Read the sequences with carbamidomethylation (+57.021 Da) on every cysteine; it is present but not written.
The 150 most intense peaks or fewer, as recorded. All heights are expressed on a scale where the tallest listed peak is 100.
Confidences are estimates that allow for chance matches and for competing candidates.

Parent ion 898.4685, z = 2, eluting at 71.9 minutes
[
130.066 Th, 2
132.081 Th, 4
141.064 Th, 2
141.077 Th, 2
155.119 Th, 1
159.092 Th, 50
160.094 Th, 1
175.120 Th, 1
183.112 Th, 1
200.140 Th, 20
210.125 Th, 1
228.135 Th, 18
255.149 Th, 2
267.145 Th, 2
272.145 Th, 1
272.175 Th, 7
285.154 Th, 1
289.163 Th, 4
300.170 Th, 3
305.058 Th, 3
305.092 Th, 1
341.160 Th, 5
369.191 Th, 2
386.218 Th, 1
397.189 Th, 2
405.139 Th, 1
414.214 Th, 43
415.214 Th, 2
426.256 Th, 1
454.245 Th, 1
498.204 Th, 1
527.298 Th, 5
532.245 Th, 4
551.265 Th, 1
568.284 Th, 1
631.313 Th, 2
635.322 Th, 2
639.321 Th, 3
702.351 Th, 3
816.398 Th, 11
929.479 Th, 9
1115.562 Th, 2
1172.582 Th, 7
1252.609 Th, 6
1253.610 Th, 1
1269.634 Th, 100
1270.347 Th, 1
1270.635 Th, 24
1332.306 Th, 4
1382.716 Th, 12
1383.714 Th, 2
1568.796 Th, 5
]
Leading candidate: NLWLPGWLNAVNENR, confident, 99%
Modifications: none
Elemental formula: C82H122N24O22
Calculated mass: 1794.9166 Da
Precursor mass error: +3.3 ppm
Bond coverage: 12 of 14
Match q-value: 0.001
Order taken from the database: N1-L2, N12-E13
Marked peaks: 175.120 = y1 +R; 289.163 = y2 +N; 532.245 = y4 +NE; 631.313 = y5 +V; 702.351 = y6 +A; 816.398 = y7 +N; 929.479 = y8 +L; 1115.562 = y9 +W; 1172.582 = y10 +G; 1269.634 = y11 +P; 635.322 = y11²⁺; 1382.716 = y12 +L; 1568.796 = y13 +W; 228.135 = b2 +NL; 414.214 = b3 +W; 527.298 = b4 +L; 1252.609 = y11-NH3; 210.125 = b2-H2O; 397.189 = b3-NH3; 200.140 = a2; 386.218 = a3; 272.175 = internal LW-CO; 285.154 = internal NAV; 300.170 = internal LW; 341.160 = internal PGW; 454.245 = internal WLPG; 568.284 = internal PGWLN; 639.321 = internal PGWLNA; 159.092 = imm(W); 160.094 = imm(W) iso1; 415.214 = b3 iso1; 1253.610 = y11-NH3 iso1; 1270.635 = y11 iso1; 1383.714 = y12 iso1

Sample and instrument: enzyme=trypsin. Mass spectrometer: Q Exactive HF. Fragmentation method: HCD.